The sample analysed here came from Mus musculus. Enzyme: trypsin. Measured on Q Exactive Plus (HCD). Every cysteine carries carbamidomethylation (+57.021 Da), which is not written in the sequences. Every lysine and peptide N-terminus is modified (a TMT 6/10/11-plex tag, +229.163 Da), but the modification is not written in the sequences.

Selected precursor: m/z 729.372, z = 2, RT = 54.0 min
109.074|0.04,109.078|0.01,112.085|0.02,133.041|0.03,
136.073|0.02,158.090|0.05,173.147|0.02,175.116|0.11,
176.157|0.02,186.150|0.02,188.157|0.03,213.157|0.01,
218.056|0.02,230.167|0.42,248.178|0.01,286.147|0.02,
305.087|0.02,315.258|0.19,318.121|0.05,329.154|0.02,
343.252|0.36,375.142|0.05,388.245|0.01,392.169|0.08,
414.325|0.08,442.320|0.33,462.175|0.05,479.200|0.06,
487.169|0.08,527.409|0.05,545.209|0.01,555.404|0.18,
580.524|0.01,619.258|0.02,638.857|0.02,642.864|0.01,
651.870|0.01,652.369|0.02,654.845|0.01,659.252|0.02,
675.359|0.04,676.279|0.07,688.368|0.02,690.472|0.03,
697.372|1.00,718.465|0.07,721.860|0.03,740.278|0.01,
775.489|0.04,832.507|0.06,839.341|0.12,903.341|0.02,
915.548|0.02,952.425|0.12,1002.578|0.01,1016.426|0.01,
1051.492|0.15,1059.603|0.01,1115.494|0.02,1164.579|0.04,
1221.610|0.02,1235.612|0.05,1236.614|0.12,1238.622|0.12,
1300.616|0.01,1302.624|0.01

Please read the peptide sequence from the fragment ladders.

From precursor m/z 729.372 and charge 2+, the neutral mass comes to 1456.729 Da.

y series, C-terminal residue first, counted from water plus a proton (19.018):
y1 175.116: +156.098 = R
y3 392.169: +217.053 = a gap (could be C(+57.02) + G, in either order)
y4 479.200: +87.031 = S
y(n) 740.278: +261.078 = a gap (could be C(+57.02) + T, or M(+15.99) + N, in either order)
y(n) 903.341: +163.063 = Y
y(n) 1016.426: +113.085 = L/I
y(n) 1115.494: +99.068 = V
Gap from the last y ion to MH+: 342.24 = L/I with the terminal +229.16

From a start of one proton (1.007), the b ions read from the N-terminal end:
b1 343.252: +342.245 = L/I with the terminal +229.16
b2 442.320: +99.068 = V
b3 555.404: +113.084 = L/I
b4 718.465: +163.061 = Y
b5 775.489: +57.024 = G
b6 832.507: +57.018 = G

Between the cleavages of b 832.507 and y 479.200, by the precursor mass: 147.04 = M(+15.99)

Result: LVLYGGM(+15.99)S(217.053 Da)R, incomplete where a mass is shown. Leu and Ile weigh the same, so both are written L.

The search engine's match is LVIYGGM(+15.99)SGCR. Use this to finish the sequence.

217.053 = GC(+57.02) (calculated 217.052)
Total: 1456.737 Da calculated, 1456.729 Da from the precursor.

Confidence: secure
Identified fragments: {"112.085": "R-NH3 immonium", "133.041": "C(cam) immonium", "136.073": "Y immonium", "158.090": "y1-NH3", "175.116": "y1", "230.167": "whole tag", "305.087": "int. SGC", "315.258": "a1", "318.121": "y2-NH3", "343.252": "b1", "375.142": "y3-NH3", "392.169": "y3", "414.325": "a2", "442.320": "b2", "462.175": "y4-NH3", "479.200": "y4", "527.409": "a3", "555.404": "b3", "619.258": "y6-CH4SO", "676.279": "y7-CH4SO", "690.472": "a4", "697.372": "precursor-CH4SO++", "718.465": "b4", "740.278": "y7", "775.489": "b5", "832.507": "b6", "839.341": "y8-CH4SO", "903.341": "y8", "915.548": "b7-CH4SO", "952.425": "y9-CH4SO", "1002.578": "b8-CH4SO", "1016.426": "y9", "1051.492": "y10-CH4SO", "1059.603": "b9-CH4SO", "1115.494": "y10"}